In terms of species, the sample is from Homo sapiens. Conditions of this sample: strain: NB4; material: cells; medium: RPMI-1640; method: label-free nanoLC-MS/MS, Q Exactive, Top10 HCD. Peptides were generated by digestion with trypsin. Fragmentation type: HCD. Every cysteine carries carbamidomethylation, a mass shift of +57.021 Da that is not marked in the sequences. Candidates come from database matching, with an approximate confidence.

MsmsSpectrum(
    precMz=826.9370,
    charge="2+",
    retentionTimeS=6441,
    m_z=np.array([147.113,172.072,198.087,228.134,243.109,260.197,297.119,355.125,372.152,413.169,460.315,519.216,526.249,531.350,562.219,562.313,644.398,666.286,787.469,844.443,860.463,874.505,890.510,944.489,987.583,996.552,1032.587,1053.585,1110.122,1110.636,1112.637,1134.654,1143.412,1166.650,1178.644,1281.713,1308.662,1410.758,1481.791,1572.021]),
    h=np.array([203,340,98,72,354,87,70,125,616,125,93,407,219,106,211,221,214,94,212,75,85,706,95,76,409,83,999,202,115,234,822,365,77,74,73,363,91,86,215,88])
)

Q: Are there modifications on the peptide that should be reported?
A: Yes. Mods: carbamylation on the N-terminus.

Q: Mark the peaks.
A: y1+ (147.113) | b1+ (172.072) | b2+ (243.109) | y2+ (260.197) | b3-NH3+ (355.125) | b3+ (372.152) | y4+ (460.315) | b4+ (519.216) | y5+ (531.350) | b5+ (666.286) | y7+ (787.469) | y8+ (874.505) | y9+ (987.583) | y10+ (1134.654) | y11+ (1281.713) | y12+ (1410.758) | y13+ (1481.791)

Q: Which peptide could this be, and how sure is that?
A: (carb)-QAEFFLSQQASLLK
Reliability: very high, 99%

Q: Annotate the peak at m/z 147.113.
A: The peak at m/z 147.113 comes from y1+, that is, the last residue (K), charge 1+.

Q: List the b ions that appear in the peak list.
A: b1, b2, b3, b4 and b5.

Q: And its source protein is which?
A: Anaphase-promoting complex subunit 5 (ANAPC5, Q9UJX4), residues 211 to 224.

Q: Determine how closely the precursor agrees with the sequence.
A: Theory gives m/z 826.9358; the error is then +1.5 ppm.